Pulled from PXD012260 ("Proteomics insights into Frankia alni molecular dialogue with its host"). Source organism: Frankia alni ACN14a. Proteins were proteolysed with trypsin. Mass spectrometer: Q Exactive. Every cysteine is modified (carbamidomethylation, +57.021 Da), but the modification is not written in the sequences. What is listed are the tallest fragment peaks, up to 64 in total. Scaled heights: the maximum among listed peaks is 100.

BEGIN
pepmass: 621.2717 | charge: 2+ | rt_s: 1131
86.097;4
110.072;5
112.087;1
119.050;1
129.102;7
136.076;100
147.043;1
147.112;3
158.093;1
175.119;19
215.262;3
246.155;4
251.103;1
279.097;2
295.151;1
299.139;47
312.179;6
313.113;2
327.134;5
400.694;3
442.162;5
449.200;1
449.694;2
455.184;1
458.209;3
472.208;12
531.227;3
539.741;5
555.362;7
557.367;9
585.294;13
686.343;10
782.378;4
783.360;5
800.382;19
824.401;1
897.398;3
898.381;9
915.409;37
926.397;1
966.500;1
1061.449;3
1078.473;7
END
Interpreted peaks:
y1 175.119
y2 312.179
y3 472.208
y4 585.294
y5 686.343
y6 800.382
y6++ 400.694
y7 915.409
y7++ 458.209
y8 1078.473
y8++ 539.741
b2 327.134
b3 442.162
y1-NH3 158.093
y2-NH3 295.151
y3-NH3 455.184
y6-H2O 782.378
y6-NH3 783.360
y7-H2O 897.398
y7-NH3 898.381
y7-H2O++ 449.200
y7-NH3++ 449.694
y8-NH3 1061.449
y8-NH3++ 531.227
a2 299.139
int YD-CO 251.103
int YD 279.097
L/I immonium 86.097
H immonium 110.072
R-NH3 immonium 112.087
Y immonium 136.076
Hits:
- YYDNTLCHR | high
Mods: only the fixed ones
Monoisotopic mass: 1240.5295 Da
Mass error: -0.5 ppm
Protein match: Peptidyl-prolyl cis-trans isomerase B (PPIase B) (Rotamase B) (FRAAL2152, Q0RNT5)